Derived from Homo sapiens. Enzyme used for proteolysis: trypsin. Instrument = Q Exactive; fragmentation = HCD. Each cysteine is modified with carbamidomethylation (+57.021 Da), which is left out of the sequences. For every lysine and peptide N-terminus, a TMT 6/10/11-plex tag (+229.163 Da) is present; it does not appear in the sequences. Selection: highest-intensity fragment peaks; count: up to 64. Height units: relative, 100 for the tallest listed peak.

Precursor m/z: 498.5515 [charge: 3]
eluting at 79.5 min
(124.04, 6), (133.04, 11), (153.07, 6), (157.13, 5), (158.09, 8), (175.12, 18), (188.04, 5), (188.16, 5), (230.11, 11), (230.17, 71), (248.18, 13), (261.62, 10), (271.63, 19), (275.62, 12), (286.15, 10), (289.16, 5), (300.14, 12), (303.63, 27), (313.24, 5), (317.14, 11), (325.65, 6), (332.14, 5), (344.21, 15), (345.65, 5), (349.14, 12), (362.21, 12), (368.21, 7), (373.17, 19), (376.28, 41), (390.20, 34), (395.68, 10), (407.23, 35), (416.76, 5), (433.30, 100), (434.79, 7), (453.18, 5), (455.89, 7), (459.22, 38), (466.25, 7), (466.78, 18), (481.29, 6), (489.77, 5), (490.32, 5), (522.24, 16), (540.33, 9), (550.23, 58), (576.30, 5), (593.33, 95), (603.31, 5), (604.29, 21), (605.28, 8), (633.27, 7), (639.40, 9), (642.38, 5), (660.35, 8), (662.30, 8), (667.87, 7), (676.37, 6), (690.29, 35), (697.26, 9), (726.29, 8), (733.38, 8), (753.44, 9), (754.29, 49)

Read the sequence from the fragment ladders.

Neutral precursor mass: 1492.633 Da, from m/z 498.5515 at charge 3+.

The y series goes from the C-terminus, and its starting value is water plus a proton (19.018):
y1 376.28: +357.26 = K(+229.16)
y2 433.30: +57.02 = G
y3 593.33: +160.03 = C(+57.02)
Mass difference, last y ion to MH+: 900.31 = unidentified residues

Starting from a proton (1.007), the b series reads from the N-terminus:
b1 390.20: +389.19 = C(+57.02) with the terminal +229.16
b2 550.23: +160.03 = C(+57.02)
b3 697.26: +147.03 = M(+15.99)
b4 754.29: +57.03 = G

Between the cleavages of b 754.29 and y 593.33, by the precursor mass: 147.03 = M(+15.99)

This spectrum was matched to CCM(ox)GM(ox)CGK, which has a computed mass of 1492.637 Da.

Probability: 99%
Explained peaks: {"y1": 376.28, "y2": 433.30, "y3": 593.33, "b1": 390.20, "b2": 550.23, "b3": 697.26, "b4": 754.29, "y3-NH3": 576.30, "y4-CH4SO": 676.37, "y5-CH4SO": 733.38, "b3-CH4SO": 633.27, "b4-CH4SO": 690.29, "a1": 362.21, "a2": 522.24, "a4": 726.29, "imm(C(cam))": 133.04, "whole tag": 230.17}